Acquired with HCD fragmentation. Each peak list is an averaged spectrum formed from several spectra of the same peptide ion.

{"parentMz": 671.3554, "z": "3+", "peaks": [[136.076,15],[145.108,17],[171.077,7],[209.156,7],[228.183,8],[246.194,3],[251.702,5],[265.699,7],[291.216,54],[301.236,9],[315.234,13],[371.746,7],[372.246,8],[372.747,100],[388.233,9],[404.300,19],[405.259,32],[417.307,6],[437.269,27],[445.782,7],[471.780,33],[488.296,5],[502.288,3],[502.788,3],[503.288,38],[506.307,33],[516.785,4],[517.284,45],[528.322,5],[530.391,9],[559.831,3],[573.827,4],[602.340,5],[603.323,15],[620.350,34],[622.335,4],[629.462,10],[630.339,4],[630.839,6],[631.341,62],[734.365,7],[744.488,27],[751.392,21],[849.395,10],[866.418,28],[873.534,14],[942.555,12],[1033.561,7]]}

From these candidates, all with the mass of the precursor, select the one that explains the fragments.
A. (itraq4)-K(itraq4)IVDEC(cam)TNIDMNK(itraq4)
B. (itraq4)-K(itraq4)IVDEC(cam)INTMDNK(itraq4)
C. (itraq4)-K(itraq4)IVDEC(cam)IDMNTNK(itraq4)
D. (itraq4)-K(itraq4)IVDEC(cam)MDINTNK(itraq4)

Choice C ((itraq4)-K(itraq4)IVDEC(cam)IDMNTNK(itraq4)). Matching the b and y ions to the spectrum gives 14 for A, 17 for B, 20 for C and 16 for D.

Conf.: 99%
Assigned peaks: {"372.75": "b4++", "631.34": "b8++", "291.22": "y1", "517.28": "b6++", "620.35": "y4", "506.31": "y3", "405.26": "y2", "866.42": "y6", "744.49": "b4", "437.27": "b5++", "751.39": "y5", "145.11": "tag ion", "603.32": "y4-NH3", "873.53": "b5", "315.23": "b3++", "629.46": "b3", "849.40": "y6-NH3", "388.23": "y2-NH3", "530.39": "b2", "1033.56": "b6", "734.37": "y5-NH3", "265.70": "b2++", "209.16": "b1++", "417.31": "b1", "488.30": "y3-H2O", "602.34": "y4-H2O", "622.34": "b8-H2O++", "573.83": "b7++"}